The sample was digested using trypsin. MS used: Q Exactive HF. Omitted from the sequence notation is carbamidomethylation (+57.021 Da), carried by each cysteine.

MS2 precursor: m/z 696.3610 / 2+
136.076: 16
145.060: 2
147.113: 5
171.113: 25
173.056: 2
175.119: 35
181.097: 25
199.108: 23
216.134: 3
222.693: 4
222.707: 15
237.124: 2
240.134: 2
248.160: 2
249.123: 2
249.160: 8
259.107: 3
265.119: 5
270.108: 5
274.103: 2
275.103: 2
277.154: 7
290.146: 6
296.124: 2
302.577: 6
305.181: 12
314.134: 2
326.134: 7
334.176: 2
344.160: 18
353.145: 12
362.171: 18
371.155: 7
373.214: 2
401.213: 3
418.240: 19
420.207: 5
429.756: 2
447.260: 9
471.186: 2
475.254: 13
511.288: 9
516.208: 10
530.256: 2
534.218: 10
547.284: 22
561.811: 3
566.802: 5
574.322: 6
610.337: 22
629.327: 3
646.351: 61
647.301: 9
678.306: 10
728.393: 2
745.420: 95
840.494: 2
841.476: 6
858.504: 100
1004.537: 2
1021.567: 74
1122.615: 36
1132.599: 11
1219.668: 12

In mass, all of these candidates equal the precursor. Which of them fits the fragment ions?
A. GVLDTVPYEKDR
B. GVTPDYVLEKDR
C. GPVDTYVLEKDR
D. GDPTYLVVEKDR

Candidate D, GDPTYLVVEKDR. Ion types: b and y; matched: 4 for A, 4 for B, 4 for C and 20 for D.

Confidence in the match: 0.99
Explained peaks:
ion	m/z
y(7)	858.504
y(6)	745.420
y(8)	1021.567
y(5)	646.351
y(9)	1122.615
y(1)	175.119
int. PT-H2O	181.097
int. PT-CO	171.113
int. PT	199.108
y(10)++	610.337
y(4)	547.284
y(3)	418.240
int. PTY-H2O	344.160
int. PTY	362.171
immonium Y	136.076
int. PTYL	475.254
y(10)	1219.668
b(4)-H2O	353.145
b(5)-H2O	516.208
b(5)	534.218
y(8)++	511.288
b(6)	647.301
int. YL-CO	249.160
b(4)	371.155
int. YL	277.154
y(2)	290.146
int. PTYLV	574.322
y(7)-NH3	841.476
b(3)	270.108
int. TY	265.119
y(5)-NH3	629.327
y(9)++	561.811
y(3)-NH3	401.213
y(7)++	429.756
y(8)-NH3	1004.537
y(6)-NH3	728.393
b(2)	173.056
y(6)++	373.214
int. DPT	314.134
y(4)-NH3	530.256
a(2)	145.060
int. DPT-H2O	296.124
y(7)-H2O	840.494
int. TY-CO	237.124